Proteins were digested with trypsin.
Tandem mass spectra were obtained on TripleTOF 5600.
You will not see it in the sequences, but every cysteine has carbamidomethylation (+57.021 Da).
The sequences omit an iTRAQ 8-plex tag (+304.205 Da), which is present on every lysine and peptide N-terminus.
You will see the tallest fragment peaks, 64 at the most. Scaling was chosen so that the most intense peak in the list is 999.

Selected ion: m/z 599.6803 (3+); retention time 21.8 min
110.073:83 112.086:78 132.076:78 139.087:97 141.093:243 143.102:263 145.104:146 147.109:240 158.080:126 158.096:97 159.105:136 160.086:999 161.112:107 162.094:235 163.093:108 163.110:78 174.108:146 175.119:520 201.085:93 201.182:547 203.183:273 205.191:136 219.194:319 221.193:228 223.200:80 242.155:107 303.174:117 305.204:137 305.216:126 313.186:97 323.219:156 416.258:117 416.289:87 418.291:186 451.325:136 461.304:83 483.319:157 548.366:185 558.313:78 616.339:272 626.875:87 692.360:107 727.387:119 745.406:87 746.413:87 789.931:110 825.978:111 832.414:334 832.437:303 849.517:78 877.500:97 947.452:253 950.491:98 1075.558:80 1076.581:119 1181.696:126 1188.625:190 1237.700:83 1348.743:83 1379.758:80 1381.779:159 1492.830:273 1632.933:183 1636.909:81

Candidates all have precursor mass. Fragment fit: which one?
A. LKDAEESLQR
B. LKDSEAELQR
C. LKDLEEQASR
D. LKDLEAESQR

Chosen: B (LKDSEAELQR). Matched b and y ions stand at 9 for A, 12 for B, 6 for C and 7 for D.

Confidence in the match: secure
Marked peaks:
112.086,imm(R-NH3)
175.119,y1
303.174,y2
416.258,y3
418.291,b1
483.319,b3^2
616.339,y5
626.875,b6^2
727.387,y6-H2O
832.414,y7
947.452,y8
1181.696,b5
1379.758,y9
1381.779,b7